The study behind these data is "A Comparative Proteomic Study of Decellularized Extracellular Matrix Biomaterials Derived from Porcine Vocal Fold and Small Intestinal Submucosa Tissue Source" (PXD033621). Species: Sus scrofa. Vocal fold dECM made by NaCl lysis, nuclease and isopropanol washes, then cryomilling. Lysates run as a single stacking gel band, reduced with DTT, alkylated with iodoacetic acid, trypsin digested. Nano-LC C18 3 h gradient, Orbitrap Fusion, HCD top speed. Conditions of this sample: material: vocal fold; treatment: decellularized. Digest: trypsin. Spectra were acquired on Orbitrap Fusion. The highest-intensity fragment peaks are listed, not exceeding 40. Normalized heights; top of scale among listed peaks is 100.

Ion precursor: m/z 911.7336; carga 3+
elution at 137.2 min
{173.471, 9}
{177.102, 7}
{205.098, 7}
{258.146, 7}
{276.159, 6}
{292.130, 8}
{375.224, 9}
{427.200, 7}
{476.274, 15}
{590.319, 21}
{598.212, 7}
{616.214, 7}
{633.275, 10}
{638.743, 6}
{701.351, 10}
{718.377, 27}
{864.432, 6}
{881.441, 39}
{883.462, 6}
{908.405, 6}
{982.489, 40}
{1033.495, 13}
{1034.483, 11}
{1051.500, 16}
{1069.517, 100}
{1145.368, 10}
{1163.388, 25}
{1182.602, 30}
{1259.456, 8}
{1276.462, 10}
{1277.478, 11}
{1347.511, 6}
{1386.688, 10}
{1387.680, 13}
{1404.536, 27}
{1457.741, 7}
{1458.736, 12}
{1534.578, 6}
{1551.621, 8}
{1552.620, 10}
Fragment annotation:
* 1069.517 = y9
* 982.489 = y8
* 881.441 = y7
* 1182.602 = y10
* 1404.536 = b13
* 718.377 = y6
* 1163.388 = b10
* 590.319 = y5
* 1051.500 = y9-18
* 476.274 = y4
* 1387.680 = y12 isotope
* 1458.736 = y13 isotope
* 1386.688 = y12
* 1145.368 = b10-18
* 701.351 = y6-17
* 1276.462 = b11
* 1552.620 = b14 isotope
* 375.224 = y3
* 292.130 = b3
* 1551.621 = b14
* 616.214 = b5
* 258.146 = y2-18
* 1457.741 = y13
* 205.098 = b2
* 177.102 = a2
* 598.212 = b5-18
* 1347.511 = b12
* 276.159 = y2
Matches: {"FGSYC[Carboxymethyl]PTMC[Carboxymethyl]GIAGFLSTYQNTVEK": 0.99}
Modified residues: carboxymethylation on C5 and carboxymethylation on C9
Calculated monoisotopic mass: 2732.1808 Da
Error: -0.7 ppm
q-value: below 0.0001
Observed mass: 2732.179 Da
Stretches of unproven order: F1-G2, Y4-C5, P6-G10, E23-K24